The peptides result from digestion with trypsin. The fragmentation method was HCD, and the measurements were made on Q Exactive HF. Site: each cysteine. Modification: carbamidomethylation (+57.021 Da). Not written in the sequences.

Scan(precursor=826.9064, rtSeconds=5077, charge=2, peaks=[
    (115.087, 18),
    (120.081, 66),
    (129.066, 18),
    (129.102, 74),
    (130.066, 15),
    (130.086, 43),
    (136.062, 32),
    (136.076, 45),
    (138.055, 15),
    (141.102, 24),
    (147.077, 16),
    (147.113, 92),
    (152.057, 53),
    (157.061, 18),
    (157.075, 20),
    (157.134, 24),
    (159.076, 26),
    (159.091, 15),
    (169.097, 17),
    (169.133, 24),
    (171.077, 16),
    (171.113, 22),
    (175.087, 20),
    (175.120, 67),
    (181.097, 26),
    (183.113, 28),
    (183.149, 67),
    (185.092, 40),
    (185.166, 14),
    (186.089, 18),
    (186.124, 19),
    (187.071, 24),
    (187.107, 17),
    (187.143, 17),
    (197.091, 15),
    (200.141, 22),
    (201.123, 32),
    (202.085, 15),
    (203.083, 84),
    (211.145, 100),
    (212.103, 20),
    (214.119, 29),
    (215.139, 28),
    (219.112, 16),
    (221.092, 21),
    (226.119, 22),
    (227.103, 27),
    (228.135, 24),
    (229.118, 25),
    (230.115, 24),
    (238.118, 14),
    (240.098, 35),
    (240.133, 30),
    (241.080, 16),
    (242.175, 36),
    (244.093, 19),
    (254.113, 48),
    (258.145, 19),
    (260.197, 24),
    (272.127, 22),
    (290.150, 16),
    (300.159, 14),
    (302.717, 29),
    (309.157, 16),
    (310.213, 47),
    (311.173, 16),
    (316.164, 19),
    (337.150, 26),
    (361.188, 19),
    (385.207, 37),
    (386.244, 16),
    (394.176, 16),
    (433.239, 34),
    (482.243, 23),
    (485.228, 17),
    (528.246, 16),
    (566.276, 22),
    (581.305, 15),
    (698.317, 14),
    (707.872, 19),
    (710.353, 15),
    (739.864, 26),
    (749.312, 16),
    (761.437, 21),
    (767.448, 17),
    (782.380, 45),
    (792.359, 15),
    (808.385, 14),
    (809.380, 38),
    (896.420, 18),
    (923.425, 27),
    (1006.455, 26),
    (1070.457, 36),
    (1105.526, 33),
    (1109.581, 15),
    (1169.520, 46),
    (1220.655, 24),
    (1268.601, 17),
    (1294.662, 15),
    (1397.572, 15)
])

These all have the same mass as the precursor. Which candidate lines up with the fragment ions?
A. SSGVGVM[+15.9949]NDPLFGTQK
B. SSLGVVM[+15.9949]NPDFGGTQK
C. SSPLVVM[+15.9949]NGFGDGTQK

(C)
Matched b and y ions per candidate: 3 for A, 3 for B and 11 for C.

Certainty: 0.99
Ion assignments:
147.113: y(1) +K
433.239: y(4) +GTQ
809.380: y(8)
923.425: y(9) +N
1070.457: y(10) +M[+15.9949]
1169.520: y(11) +V
1268.601: y(12) +V
739.864: y(14)²⁺ +PL
272.127: b(3) +SSP
385.207: b(4) +L
1105.526: b(11)
129.102: y(1)-H2O
130.086: y(1)-NH3
258.145: y(2)-NH3
792.359: y(8)-NH3
1006.455: y(10)-CH4SO
707.872: y(14)-CH4SO²⁺
157.061: b(2)-H2O
254.113: b(3)-H2O
147.077: a(2)
310.213: PLV internal
120.081: F immonium